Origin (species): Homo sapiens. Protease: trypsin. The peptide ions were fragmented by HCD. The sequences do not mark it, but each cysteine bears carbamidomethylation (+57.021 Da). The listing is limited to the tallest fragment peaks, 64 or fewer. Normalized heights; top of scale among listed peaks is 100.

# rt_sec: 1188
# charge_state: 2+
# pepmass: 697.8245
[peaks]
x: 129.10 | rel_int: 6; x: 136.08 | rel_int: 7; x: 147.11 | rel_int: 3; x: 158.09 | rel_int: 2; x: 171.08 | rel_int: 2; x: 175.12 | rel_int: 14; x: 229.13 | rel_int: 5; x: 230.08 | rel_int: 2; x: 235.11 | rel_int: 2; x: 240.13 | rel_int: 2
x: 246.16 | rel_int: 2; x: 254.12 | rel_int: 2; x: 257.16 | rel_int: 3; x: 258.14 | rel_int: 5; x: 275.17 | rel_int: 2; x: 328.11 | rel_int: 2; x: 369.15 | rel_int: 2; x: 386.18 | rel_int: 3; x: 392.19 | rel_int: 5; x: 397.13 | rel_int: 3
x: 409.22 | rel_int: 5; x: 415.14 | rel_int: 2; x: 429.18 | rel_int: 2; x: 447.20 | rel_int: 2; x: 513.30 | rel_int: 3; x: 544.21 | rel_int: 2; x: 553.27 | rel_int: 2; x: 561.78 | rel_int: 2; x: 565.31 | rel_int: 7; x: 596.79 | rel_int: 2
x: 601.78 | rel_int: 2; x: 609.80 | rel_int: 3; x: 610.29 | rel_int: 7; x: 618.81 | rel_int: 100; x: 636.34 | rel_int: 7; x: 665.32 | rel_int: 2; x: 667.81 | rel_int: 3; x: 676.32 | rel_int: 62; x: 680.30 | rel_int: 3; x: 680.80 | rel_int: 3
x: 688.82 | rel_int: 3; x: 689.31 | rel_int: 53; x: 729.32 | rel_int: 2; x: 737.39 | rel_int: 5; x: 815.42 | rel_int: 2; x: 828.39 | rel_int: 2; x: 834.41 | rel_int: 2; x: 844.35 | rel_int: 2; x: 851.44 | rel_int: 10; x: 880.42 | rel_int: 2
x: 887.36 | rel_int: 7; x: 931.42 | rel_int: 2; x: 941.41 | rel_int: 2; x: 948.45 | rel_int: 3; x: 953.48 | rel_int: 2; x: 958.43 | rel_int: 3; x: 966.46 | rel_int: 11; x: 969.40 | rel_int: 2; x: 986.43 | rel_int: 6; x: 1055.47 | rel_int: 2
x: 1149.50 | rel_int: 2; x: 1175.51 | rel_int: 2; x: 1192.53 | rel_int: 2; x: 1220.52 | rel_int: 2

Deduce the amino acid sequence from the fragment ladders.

With m/z 697.8245 and charge 2+, the precursor has a neutral mass of 1393.634 Da.

The y ladder begins at 19.018 (water plus a proton) and is read from the C-terminus:
y1 175.12: +156.10 = R
y2 246.16: +71.04 = A
y3 409.22: +163.06 = Y
y? 565.31: +156.09 = a gap that fits R, or G + V (order open)
y? 636.34: +71.03 = A
y? 737.39: +101.05 = T
y? 851.44: +114.05 = N
y? 966.46: +115.02 = D
Delta mass, final y ion to intact peptide (MH+): 428.18 = an unassigned stretch

In the b series, reading runs from the N-terminus and begins at a proton (1.007):
b? 429.18: +428.17 = an unassigned stretch
b? 544.21: +115.03 = D
b? 887.36: +343.15 = an unassigned stretch
b? 986.43: +99.07 = V
b? 1220.52: +234.09 = a gap that fits A + Y, or F + S (order open)
Last b ion to whole peptide (MH+, less water): 156.11 = R

Given the precursor mass, the b ion at 887.36 and the y ion at 565.31 break bonds that are 57.02 apart: G

Result: {428.17}DNTAGVYAR, incomplete where a mass is shown.

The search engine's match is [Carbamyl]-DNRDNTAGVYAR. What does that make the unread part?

[Carbamyl]-DNR weighs 428.177, for the gap of 428.17.
Calculated mass 1393.633 Da; observed 1393.634 Da.

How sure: 99%
Peak identities: {"y1": 175.12, "y2": 246.16, "y3": 409.22, "y5": 565.31, "y6": 636.34, "y7": 737.39, "y8": 851.44, "y9": 966.46, "y10^2": 561.78, "y11^2": 618.81, "b3": 429.18, "b4": 544.21, "b8": 887.36, "b9": 986.43, "b11": 1220.52, "y1-NH3": 158.09, "y2-NH3": 229.13, "y3-NH3": 392.19, "y8-NH3": 834.41, "y9-H2O": 948.45, "y10-NH3^2": 553.27, "y11-H2O^2": 609.80, "y11-NH3^2": 610.29, "b9-NH3": 969.40, "a9": 958.43, "a11": 1192.53, "parent-H2O^2": 688.82, "parent-NH3^2": 689.31, "int(DN)": 230.08, "int(YA)": 235.11, "int(NRD)": 386.18, "immonium Y": 136.08}